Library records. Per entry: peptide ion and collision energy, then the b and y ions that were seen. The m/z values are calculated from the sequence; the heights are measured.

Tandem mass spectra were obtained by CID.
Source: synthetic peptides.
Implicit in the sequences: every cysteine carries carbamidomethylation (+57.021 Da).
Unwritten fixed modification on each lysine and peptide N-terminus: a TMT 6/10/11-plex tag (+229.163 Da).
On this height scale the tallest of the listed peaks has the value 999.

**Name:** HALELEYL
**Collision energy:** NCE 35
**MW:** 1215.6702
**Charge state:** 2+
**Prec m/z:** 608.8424
295.165 160 = y2+
340.700 50 = b4++
397.242 110 = b5++
424.208 10 = y3+
438.266 10 = b2+
461.763 999 = b6++
537.292 20 = y4+
543.295 929 = b7++
551.350 40 = b3+
680.393 90 = b4+
793.477 100 = b5+
922.520 370 = b6+
1085.583 10 = b7+

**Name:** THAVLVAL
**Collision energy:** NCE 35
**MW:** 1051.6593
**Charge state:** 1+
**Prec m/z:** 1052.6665
468.277 50 = b2+
539.314 160 = b3+
638.382 320 = b4+
722.456 20 = y7+
751.466 589 = b5+
850.535 999 = b6+
921.572 639 = b7+

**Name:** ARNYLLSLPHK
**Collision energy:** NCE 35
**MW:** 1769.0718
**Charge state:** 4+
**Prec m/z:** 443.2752
229.158 30 = b2++
257.171 230 = y2++
286.179 20 = b3++
301.207 10 = b1+
305.697 400 = y3++
346.229 30 = y7+++
362.239 20 = y4++
367.711 20 = b4++
376.276 509 = y1+
400.583 30 = y8+++
405.755 20 = y5++
424.253 40 = b5++
457.308 40 = b2+
462.297 310 = y6++
465.608 110 = b10+++
480.795 90 = b6++
490.631 30 = y10+++
513.335 290 = y2+
518.839 40 = y7++
524.311 669 = b7++
580.853 999 = b8++
600.371 20 = y8++
610.387 110 = y3+
629.379 60 = b9++
657.393 10 = y9++
1047.615 30 = b7+

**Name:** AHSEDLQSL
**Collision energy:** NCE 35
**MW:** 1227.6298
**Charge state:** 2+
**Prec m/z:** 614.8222
219.134 20 = y2+
301.207 10 = b1+
327.674 10 = b4++
347.193 40 = y3+
385.188 320 = b5++
438.266 50 = b2+
441.730 220 = b6++
460.277 10 = y4+
505.759 999 = b7++
525.298 20 = b3+
549.275 839 = b8++
575.304 10 = y5+
654.341 70 = b4+
769.368 140 = b5+
791.378 10 = y7+
882.452 330 = b6+
1010.510 90 = b7+

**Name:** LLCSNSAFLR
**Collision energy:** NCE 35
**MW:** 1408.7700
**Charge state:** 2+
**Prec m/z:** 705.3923
288.203 50 = y2+
297.174 10 = y5++
343.254 500 = b1+
435.271 80 = y3+
456.338 380 = b2+
477.727 40 = y8++
506.309 100 = y4+
534.269 20 = y9++
593.341 90 = y5+
616.369 240 = b3+
794.416 390 = y7+
817.444 160 = b5+
904.476 200 = b6+
954.446 829 = y8+
975.513 539 = b7+
1067.530 999 = y9+
1122.582 609 = b8+
1235.666 430 = b9+

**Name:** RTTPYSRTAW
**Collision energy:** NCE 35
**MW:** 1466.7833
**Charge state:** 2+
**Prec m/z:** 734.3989
276.134 21 = y2+
377.182 21 = y3+
386.271 166 = b1+
424.745 21 = b5++
468.261 21 = b6++
487.319 62 = b2+
533.283 52 = y4+
541.767 31 = y9++
546.312 302 = b7++
588.367 323 = b3+
596.835 114 = b8++
620.315 125 = y5+
632.354 999 = b9++
685.419 104 = b4+
848.483 104 = b5+
880.431 166 = y7+
935.515 52 = b6+
981.479 156 = y8+
1082.526 427 = y9+
1091.616 31 = b7+

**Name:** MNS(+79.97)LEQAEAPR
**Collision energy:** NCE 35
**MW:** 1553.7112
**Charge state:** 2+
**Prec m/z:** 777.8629
272.172 160 = y2+
343.209 679 = y3+
361.211 220 = b1+
457.241 30 = y8++
472.251 340 = y4+
475.254 260 = b2+
540.740 60 = y9++
543.289 440 = y5+
597.761 30 = y10++
642.252 60 = b3+
671.347 739 = y6+
755.336 669 = b4+
800.390 410 = y7+
884.379 350 = b5+
913.474 999 = y8+
1012.437 260 = b6+
1080.472 180 = y9+
1083.474 270 = b7+
1194.515 150 = y10+
1212.517 519 = b8+
1283.554 360 = b9+
1380.607 50 = b10+

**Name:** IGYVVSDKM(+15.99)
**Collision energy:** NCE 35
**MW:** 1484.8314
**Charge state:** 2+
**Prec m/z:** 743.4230
343.254 290 = b1+
400.276 200 = b2+
523.311 490 = y2+
563.339 290 = b3+
572.299 10 = y8++
638.338 40 = y3+
660.900 689 = b8++
662.407 500 = b4+
725.370 220 = y4+
761.476 290 = b5+
824.439 150 = y5+
848.508 70 = b6+
923.507 110 = y6+
963.535 999 = b7+
1086.570 50 = y7+
1143.592 200 = y8+

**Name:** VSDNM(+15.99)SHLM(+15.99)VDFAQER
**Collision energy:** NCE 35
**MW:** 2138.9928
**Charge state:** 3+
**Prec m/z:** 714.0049
508.737 799 = b7++
531.298 799 = b3+
565.279 400 = b8++
631.303 400 = y10++
638.797 799 = b9++
650.326 999 = y5+
674.819 200 = y11++
688.331 599 = b10++
745.844 999 = b11++
765.353 400 = y6+
805.359 400 = y13++
864.421 400 = y7+
879.408 200 = b6+
983.448 200 = b15++
1011.456 599 = y8+
1124.541 200 = y9+

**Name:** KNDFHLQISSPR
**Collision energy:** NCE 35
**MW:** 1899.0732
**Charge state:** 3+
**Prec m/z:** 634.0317
223.622 10 = y4++
272.172 20 = y2+
280.164 20 = y5++
294.218 20 = b1++
351.239 30 = b2++
359.204 60 = y3+
400.735 50 = y7++
408.753 999 = b3++
446.236 100 = y4+
469.264 120 = y8++
482.287 100 = b4++
542.799 210 = y9++
550.816 340 = b5++
559.320 170 = y5+
587.428 60 = b1+
600.312 140 = y10++
607.358 390 = b6++
657.333 40 = y11++
671.388 310 = b7++
687.378 250 = y6+
701.471 20 = b2+
727.930 120 = b8++
771.446 80 = b9++
800.462 260 = y7+
814.962 80 = b10++
816.498 340 = b3+
863.488 100 = b11++
937.521 50 = y8+
963.566 40 = b4+
1084.590 240 = y9+